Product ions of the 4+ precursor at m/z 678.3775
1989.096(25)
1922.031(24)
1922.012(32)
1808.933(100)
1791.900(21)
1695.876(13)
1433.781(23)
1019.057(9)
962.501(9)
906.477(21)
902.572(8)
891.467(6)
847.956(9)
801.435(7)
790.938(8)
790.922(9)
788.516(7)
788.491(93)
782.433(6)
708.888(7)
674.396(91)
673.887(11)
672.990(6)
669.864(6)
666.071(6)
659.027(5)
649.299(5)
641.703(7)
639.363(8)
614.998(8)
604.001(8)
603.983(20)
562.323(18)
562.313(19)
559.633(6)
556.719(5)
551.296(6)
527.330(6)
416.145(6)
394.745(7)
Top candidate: VKVEAIGEAHIQASFNN[+0.9840]IIISLTNK
Confidence: toss-up
Other possibilities: VKVEAIGEAHIQASFN[+0.9840]NIIISLTNK (long shot); VKVEAIGEAHIQASFNNIIISLTNK picked at isotope +1 (long shot)
Observed mass: 2709.481 Da
Annotated peaks (best match):
562.323: y5+
788.491: y7+
394.745: y7++
639.363: y11++
782.433: y14++
527.330: b5+
673.887: b13++
1433.781: b14+
790.922: b15++
847.956: b16++
603.983: b17+++
708.888: b14-NH3++
1791.900: b17-H2O+

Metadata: Species of origin: Chryseobacterium nematophagum. Sample conditions: material: culture supernatant (secreted proteins); genotype: wild type; time: overnight culture; extract: TCA precipitation. Peptides were produced with trypsin as the protease. MS used: timsTOF HT.